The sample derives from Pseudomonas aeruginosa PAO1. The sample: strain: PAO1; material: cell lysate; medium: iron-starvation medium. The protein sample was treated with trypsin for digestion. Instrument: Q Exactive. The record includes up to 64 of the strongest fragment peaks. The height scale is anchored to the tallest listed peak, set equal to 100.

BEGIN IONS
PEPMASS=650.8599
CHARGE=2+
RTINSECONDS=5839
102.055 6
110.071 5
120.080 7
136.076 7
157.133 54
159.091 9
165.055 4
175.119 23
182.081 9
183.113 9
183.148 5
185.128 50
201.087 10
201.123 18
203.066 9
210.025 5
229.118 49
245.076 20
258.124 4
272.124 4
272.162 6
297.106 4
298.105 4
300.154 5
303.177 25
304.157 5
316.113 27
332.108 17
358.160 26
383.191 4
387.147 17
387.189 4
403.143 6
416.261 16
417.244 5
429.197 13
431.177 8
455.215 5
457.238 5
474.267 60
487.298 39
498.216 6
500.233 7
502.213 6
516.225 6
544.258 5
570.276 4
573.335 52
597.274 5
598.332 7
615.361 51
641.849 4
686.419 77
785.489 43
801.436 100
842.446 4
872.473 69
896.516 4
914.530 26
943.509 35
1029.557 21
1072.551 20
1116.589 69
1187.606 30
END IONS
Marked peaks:
102.055 imm. E
157.133 a2
175.119 y1
185.128 b2
203.066 SD internal
245.076 DE internal
272.162 b3
300.154 GLE internal
332.108 SDE internal
387.189 b4
403.143 ASDE internal
417.244 y3
431.177 SDEV internal
457.238 y4-NH3
474.267 y4
498.216 b5-H2O
516.225 b5
573.335 y5
641.849 prec-H2O^2+
686.419 y6
785.489 y7
896.516 y8-H2O
914.530 y8
1029.557 y9
1116.589 y10
Top hit: LASDEVLVGLER, probability 99%
Elemental formula: C56H97N15O20
Mass error: +1.4 ppm
Share of listed intensity explained: 47%
Source protein: DNA gyrase subunit A (gyrA, P48372)
Protein positions: 871-882
Organism: Pseudomonas aeruginosa
Observed mass: 1299.705 Da
Order not fixed by the main ion series: L1-A2, L10-E11
Probably mixed in: LDEAAWQALGAR, 2+, precursor 650.84. Ions: b2 229.118, y3 303.177, b3 358.160, y4 416.261, b4 429.197, y5 487.298, b5 500.233, y6 615.361, y7 801.436, y8 872.473, y9 943.509, y10 1072.551